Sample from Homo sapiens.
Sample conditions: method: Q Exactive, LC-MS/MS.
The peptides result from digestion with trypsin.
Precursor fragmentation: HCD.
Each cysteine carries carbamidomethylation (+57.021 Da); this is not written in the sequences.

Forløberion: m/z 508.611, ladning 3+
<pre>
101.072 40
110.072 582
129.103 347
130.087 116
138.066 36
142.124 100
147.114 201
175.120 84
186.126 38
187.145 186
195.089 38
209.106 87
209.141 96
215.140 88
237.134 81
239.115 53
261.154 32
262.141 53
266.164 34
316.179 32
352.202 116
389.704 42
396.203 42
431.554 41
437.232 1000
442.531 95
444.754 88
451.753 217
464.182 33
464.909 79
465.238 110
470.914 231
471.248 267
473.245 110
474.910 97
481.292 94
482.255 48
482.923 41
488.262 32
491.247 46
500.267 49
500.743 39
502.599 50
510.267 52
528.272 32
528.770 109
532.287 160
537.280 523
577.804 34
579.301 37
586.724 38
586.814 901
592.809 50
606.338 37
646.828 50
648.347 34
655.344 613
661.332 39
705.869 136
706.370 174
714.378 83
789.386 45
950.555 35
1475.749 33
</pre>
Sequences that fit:
1) LTHVQRQEAAQSR	near certain, 99%
PTMs: none
Chemical formula: C62H106N24O21
Calculated monoisotopic mass: 1522.7964 Da
Intensity explained: 68%
From protein: PAT complex subunit CCDC47 (CCDC47, Q96A33)
Protein positions: 420-432
Organism: Homo sapiens
Order not fixed by the main ion series: A9-S12
Peak labels:
imm. Q 101.072
imm. H 110.072
y1 175.120
a2 187.145
int HV-CO 209.141
b2 215.140
int HV 237.134
int TH 239.115
b3 352.202
y11+++ 437.232
y12+++ 470.914
y12+++ iso1 471.248
y8++ 473.245
b8-NH3++ 488.262
y9-H2O++ 528.272
y9-NH3++ 528.770
y5 532.287
y9++ 537.280
y10-H2O++ 577.804
y10++ 586.814
y11-NH3++ 646.828
y11++ 655.344
y6 661.332
y12++ 705.869
y12++ iso1 706.370
y7 789.386